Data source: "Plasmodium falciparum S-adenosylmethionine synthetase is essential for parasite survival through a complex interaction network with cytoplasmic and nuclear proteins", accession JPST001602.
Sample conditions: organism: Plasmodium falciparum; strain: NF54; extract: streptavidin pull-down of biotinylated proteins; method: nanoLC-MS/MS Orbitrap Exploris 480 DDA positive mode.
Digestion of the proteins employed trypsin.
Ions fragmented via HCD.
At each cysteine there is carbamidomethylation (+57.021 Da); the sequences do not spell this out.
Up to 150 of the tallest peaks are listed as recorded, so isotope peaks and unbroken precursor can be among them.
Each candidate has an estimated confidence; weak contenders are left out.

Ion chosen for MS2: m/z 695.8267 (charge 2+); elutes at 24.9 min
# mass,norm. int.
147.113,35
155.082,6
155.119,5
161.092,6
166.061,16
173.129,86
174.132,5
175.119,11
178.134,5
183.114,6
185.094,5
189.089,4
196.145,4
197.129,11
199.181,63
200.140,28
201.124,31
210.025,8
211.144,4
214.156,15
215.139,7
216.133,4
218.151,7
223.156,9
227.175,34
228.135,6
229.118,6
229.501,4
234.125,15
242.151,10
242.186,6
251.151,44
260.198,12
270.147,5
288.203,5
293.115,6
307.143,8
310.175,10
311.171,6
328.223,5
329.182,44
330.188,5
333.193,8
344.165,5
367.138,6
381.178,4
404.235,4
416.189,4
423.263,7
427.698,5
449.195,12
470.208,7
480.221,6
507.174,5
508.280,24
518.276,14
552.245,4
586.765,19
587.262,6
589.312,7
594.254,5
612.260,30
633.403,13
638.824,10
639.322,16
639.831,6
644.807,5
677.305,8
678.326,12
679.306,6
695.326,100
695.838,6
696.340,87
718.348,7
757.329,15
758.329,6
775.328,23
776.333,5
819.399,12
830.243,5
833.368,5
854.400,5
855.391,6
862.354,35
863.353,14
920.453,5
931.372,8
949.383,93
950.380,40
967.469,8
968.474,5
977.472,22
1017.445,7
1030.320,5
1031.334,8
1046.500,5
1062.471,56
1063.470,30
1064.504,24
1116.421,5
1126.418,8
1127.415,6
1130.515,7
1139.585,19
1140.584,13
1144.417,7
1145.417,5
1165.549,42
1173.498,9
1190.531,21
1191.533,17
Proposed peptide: SIQLSSYYCNR
Estimated probability: 99%
Modified residues: only the fixed ones
Mass error: +3.0 ppm
Share of listed intensity explained: 36%
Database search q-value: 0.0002
Measured neutral mass: 1389.639 Da
Residues whose order the peaks leave open: S1-I2, C9-N10
What each peak is:
a2	173.129
a2 M+1	174.132
y1	175.119
b2-H2O	183.114
b2	201.124
b3-H2O	311.171
b3	329.182
b3 M+1	330.188
y3	449.195
y9-H2O(2+)	586.765
y9-H2O(2+) M+1	587.262
y4	612.260
y5	775.328
y5 M+1	776.333
y6	862.354
y6 M+1	863.353
y7-H2O	931.372
y7	949.383
y7 M+1	950.380
y8	1062.471
y8 M+1	1063.470
y9-NH3	1173.498
y9	1190.531
y9 M+1	1191.533